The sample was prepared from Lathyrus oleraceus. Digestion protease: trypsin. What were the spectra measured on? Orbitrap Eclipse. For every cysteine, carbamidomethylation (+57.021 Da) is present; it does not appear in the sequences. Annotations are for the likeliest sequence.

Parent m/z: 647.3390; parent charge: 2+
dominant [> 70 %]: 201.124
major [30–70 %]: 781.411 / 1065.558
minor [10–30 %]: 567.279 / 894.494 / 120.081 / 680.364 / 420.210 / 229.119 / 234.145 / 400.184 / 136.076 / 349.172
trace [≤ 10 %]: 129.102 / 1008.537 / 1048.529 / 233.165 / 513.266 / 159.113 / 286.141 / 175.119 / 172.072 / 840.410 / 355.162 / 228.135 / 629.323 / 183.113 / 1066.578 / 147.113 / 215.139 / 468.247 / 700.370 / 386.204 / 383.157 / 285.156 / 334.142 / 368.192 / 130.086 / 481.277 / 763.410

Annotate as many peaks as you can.
201.12 (a2) | 781.41 (y7) | 1065.56 (y10) | 567.28 (y5) | 894.49 (y8) | 120.08 (immonium F) | 680.36 (y6) | 420.21 (y4) | 229.12 (b2) | 234.15 (y2) | 400.18 (b4) | 349.17 (y3) | 129.10 (y1-H2O) | 1008.54 (y9) | 1048.53 (y10-NH3) | 513.27 (b5) | 286.14 (b3) | 172.07 (internal-GN) | 228.14 (internal-NI) | 147.11 (y1) | 215.14 (internal-IT) | 386.20 (internal-GNIT) | 383.16 (b4-NH3) | 285.16 (internal-IGN) | 334.14 (internal-FAD) | 130.09 (y1-NH3)

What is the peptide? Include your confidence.
1. DIGNITLFADSK | almost certain